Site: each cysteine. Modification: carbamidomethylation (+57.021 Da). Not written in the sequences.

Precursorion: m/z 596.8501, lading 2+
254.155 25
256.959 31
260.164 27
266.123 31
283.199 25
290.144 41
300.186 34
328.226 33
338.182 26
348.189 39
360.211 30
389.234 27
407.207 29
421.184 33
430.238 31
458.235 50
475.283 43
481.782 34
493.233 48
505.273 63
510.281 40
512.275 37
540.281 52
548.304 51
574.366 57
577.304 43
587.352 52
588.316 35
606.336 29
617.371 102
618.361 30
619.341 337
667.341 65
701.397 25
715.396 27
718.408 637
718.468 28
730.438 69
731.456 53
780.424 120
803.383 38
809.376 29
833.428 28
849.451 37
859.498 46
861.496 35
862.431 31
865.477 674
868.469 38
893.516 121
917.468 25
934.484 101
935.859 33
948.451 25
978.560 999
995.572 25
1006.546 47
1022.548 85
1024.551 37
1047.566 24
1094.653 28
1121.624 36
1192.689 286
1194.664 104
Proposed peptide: TIIFVETK(hib)R 90%
Formula: C55H93N13O16
Calculated mass: 1191.6863 Da
Error: -0.6 ppm
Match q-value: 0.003
Source protein: Probable ATP-dependent RNA helicase DDX17 (Ddx17, Q501J6)
Position in protein: 342-350
Species: Mus musculus
Order not shown by the fragments: T1-I2, E6-R9
Ions assigned: b3 = 328.226, b5 = 574.366, y4 = 619.341, y5 = 718.408, y6 = 865.477, y7 = 978.560, parent = 1192.689

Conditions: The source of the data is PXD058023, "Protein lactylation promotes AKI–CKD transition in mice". Sample source (organism): Mus musculus. Recorded for this sample: material: kidney. The digestion used trypsin. Spectrometer: timsTOF Pro. Note that fragments of known charge are reported as if singly charged.